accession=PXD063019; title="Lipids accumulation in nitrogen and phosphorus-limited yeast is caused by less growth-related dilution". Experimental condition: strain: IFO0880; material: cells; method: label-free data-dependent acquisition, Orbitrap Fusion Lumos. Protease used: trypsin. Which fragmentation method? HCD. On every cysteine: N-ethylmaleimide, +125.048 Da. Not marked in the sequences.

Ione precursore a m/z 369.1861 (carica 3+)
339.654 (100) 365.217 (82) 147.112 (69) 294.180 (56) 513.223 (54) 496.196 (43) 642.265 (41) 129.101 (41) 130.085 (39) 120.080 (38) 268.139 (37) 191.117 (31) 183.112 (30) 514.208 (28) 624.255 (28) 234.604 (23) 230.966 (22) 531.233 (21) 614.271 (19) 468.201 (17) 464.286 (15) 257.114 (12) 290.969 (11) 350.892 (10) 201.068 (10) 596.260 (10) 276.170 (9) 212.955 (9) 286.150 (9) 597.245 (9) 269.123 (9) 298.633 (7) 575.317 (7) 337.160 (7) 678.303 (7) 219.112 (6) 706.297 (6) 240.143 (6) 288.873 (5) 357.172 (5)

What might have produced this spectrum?
1. ERCQVAFK | 99%

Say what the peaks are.
* 147.112 = y1
* 294.180 = y2
* 365.217 = y3
* 183.112 = y3++
* 464.286 = y4
* 286.150 = b2
* 514.208 = b3
* 642.265 = b4
* 129.101 = y1-H2O
* 130.085 = y1-NH3
* 276.170 = y2-H2O
* 575.317 = y5-NH3
* 268.139 = b2-H2O
* 269.123 = b2-NH3
* 496.196 = b3-H2O
* 624.255 = b4-H2O
* 614.271 = a4
* 191.117 = int(AF-CO)
* 219.112 = int(AF)
* 513.223 = int(RCQ)
* 120.080 = immonium F

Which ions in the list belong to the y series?
y1, y2, y3 and y4.

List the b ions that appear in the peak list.
b2, b3 and b4.

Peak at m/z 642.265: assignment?
m/z 642.265 is identified as b4, representing the first 4 residues (ERCQ), charge 1+.